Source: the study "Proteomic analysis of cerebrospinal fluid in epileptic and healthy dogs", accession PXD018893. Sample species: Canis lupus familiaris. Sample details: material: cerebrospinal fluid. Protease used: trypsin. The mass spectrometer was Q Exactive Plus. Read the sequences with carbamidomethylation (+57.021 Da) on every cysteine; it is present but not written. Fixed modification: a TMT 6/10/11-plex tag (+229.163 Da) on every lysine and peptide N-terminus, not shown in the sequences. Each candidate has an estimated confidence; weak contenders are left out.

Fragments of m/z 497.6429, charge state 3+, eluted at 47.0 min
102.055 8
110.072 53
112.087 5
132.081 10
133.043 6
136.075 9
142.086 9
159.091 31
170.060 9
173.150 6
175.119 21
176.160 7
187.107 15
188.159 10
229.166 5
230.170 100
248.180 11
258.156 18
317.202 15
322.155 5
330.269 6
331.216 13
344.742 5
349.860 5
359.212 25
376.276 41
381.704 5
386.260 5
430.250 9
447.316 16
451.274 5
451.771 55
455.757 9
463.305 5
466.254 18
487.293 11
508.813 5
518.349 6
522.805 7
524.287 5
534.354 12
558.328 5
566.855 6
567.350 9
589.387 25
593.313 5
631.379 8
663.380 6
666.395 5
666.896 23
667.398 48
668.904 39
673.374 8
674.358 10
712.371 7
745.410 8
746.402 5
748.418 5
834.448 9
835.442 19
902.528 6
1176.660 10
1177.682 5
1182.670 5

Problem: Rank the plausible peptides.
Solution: EKADAAAK (very strong, 99%)

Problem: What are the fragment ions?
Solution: y1 376.276 | y2 447.316 | y3 518.349 | y4 589.387 | y7(2+) 566.855 | b1 359.212 | b4 902.528 | b4(2+) 451.771 | b5(2+) 487.293 | b6(2+) 522.805 | b7(2+) 558.328 | a1 331.216 | imm E 102.055 | cleaved tag 230.170